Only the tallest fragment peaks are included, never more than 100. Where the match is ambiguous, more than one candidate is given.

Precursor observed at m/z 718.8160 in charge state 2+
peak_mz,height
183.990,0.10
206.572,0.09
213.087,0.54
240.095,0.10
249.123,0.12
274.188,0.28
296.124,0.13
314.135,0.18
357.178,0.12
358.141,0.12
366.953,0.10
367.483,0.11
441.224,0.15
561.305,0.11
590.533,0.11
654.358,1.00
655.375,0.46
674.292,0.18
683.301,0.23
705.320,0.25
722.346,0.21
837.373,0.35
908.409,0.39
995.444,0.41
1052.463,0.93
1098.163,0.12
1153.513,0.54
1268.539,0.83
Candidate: APDTGSADW(diox)TEVR
Probability correct: 85%
Elemental formula: C59H89N17O25 | Share of listed intensity explained: 66% | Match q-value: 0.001 | Protein's organism: Chlorobaculum tepidum | Order taken from the database: W9-E11, V12-R13
Fragment assignments: 213.087 = PD internal, 274.188 = y2, 296.124 = PDT-H2O internal, 314.135 = PDT internal, 674.292 = y12-H2O++, 683.301 = y12++, 705.320 = y5-NH3, 722.346 = y5, 837.373 = y6, 908.409 = y7, 995.444 = y8, 1052.463 = y9, 1153.513 = y10, 1268.539 = y11

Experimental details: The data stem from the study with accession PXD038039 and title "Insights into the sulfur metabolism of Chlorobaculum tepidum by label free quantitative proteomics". Taxonomy: Chlorobaculum tepidum TLS. The digest was prepared with trypsin. Fragmentation = HCD.